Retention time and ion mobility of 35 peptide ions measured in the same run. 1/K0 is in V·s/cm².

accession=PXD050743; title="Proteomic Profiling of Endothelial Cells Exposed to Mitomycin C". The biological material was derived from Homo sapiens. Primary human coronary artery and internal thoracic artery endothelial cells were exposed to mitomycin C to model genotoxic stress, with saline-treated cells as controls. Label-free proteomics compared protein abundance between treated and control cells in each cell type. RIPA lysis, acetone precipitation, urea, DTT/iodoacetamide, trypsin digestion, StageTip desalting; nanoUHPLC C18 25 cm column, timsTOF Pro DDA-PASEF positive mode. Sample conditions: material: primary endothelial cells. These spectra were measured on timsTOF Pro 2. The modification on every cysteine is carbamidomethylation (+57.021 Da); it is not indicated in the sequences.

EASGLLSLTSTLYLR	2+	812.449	58.3	1.097
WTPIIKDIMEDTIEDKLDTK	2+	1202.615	55.7	1.396
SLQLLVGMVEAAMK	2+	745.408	62.9	1.086
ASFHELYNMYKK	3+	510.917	21.2	0.779
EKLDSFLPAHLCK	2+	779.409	30.2	1.044
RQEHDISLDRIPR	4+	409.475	15.1	0.766
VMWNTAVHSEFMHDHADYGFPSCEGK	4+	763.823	35.2	0.941
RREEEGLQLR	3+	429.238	9.1	0.778
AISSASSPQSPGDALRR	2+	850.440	13.4	1.141
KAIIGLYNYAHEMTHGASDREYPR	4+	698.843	27.6	0.978
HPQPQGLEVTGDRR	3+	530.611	9.8	0.861
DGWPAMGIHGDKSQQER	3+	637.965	18.0	0.909
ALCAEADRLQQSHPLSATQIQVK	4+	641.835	27.2	0.919
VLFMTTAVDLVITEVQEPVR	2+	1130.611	63.2	1.430
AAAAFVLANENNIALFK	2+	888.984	54.0	1.183
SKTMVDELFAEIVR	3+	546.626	58.1	0.840
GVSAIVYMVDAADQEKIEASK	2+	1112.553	48.6	1.340
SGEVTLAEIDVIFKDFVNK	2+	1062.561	62.1	1.304
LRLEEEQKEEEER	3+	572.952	9.1	0.861
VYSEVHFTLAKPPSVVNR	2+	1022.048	31.5	1.226
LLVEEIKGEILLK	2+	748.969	46.8	1.091
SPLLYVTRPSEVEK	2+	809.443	25.6	1.124
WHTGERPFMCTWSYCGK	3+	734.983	28.8	0.896
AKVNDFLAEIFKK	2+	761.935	48.9	1.062
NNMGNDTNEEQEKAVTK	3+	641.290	7.5	0.869
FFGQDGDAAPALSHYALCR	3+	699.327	39.1	1.014
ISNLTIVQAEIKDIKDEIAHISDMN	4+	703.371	61.6	0.891
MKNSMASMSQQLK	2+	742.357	14.4	1.047
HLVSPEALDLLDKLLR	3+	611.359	59.8	0.957
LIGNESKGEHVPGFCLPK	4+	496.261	28.0	0.870
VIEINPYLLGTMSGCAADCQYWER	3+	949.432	58.0	1.196
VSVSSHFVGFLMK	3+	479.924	41.3	0.773
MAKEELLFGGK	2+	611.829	22.9	0.931
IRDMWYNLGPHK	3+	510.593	24.4	0.803
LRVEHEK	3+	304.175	5.1	0.678